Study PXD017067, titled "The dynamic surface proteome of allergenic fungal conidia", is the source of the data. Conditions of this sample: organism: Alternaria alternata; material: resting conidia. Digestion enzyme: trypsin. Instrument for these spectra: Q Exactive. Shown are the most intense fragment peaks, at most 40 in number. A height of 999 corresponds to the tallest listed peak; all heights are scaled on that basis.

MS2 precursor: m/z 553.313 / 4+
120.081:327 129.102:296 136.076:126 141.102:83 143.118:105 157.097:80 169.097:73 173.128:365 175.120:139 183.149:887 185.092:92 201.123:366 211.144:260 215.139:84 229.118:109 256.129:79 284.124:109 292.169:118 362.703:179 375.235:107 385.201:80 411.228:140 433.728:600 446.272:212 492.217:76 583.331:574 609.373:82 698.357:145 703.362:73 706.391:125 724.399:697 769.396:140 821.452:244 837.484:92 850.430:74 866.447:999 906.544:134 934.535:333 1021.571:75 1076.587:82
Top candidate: ISPLPIRIEDPIPADHAISR, probability 0.90
Mods: none | Theoretical neutral mass: 2209.2219 Da | Bonds covered: 9 of 19 | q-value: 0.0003 | Measured neutral mass: 2209.223 Da
Ion assignments: 141.102: internal PA-CO, 157.097: internal SP-CO, 169.097: internal PA, 173.128: a2, 175.120: y1, 183.149: internal PL-CO, 185.092: internal SP, 201.123: b2, 211.144: internal PL, 284.124: internal PAD, 292.169: y5++, 375.235: y3, 385.201: y7++, 433.728: y8++, 446.272: y4, 492.217: internal PADHA, 583.331: y5, 609.373: internal PIRIE, 698.357: y6, 724.399: internal PIRIED, 769.396: y7, 866.447: y8, 1076.587: y10